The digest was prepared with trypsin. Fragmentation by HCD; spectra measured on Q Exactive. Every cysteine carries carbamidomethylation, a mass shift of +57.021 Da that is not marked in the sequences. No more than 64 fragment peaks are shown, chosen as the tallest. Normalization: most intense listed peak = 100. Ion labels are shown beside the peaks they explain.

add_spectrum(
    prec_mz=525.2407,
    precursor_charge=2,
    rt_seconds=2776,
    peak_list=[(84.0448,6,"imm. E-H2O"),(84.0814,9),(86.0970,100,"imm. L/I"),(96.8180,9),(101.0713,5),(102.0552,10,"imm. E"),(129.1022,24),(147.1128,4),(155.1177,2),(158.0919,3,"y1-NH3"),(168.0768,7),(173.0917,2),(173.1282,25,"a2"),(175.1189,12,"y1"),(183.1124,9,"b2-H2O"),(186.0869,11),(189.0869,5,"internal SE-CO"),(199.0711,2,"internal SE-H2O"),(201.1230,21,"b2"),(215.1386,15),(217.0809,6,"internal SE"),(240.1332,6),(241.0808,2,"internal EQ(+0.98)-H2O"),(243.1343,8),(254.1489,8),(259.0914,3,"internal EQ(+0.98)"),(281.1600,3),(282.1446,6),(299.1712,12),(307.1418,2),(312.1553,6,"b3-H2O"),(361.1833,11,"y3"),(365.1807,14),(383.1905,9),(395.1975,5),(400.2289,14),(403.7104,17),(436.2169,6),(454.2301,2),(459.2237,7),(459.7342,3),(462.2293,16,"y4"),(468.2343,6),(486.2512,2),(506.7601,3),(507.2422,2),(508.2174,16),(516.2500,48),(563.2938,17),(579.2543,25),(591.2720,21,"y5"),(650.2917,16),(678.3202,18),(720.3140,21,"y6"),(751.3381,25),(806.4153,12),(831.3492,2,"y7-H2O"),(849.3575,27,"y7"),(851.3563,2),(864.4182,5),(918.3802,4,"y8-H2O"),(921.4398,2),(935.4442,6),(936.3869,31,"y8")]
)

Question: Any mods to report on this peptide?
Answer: Yes, modified as follows: deamidation on Q4.

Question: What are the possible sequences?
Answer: LSEQ(+0.98)ETGER [0.99]